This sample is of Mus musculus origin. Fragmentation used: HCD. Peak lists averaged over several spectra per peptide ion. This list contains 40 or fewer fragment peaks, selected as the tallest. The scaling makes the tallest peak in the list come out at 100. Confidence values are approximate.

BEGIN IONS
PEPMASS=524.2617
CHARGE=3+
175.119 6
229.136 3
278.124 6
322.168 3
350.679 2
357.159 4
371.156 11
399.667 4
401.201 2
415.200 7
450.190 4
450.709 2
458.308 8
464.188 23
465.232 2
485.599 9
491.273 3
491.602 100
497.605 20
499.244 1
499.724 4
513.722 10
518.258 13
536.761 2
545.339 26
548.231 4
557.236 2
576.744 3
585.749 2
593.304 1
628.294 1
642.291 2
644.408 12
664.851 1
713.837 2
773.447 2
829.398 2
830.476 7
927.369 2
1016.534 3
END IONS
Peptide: (itraq4)-SRS(ph)GEGEVSGLLR
Probability correct: 65%
Other possibilities: (itraq4)-S(ph)RSGEGEVSGLLR, probability 30%
Protein's organism: Mus musculus
Assigned peaks (best match):
m/z 175.119: y1
m/z 229.136: b3-H3PO4(2+)
m/z 278.124: b3(2+)
m/z 322.168: b5-H3PO4(2+)
m/z 350.679: b6-H3PO4(2+)
m/z 371.156: b5(2+)
m/z 399.667: b6(2+)
m/z 415.200: b7-H3PO4(2+)
m/z 458.308: y4
m/z 464.188: b7(2+)
m/z 491.602: precursor-H3PO4(3+)
m/z 513.722: b8(2+)
m/z 518.258: precursor-H2O(3+)
m/z 536.761: b10-H3PO4(2+)
m/z 545.339: y5
m/z 548.231: b9-H2O(2+)
m/z 557.236: b9(2+)
m/z 576.744: b10-H2O(2+)
m/z 585.749: b10(2+)
m/z 593.304: b11-H3PO4(2+)
m/z 642.291: b11(2+)
m/z 644.408: y6
m/z 773.447: y7
m/z 829.398: b7-H3PO4
m/z 830.476: y8
m/z 927.369: b7
m/z 1016.534: y10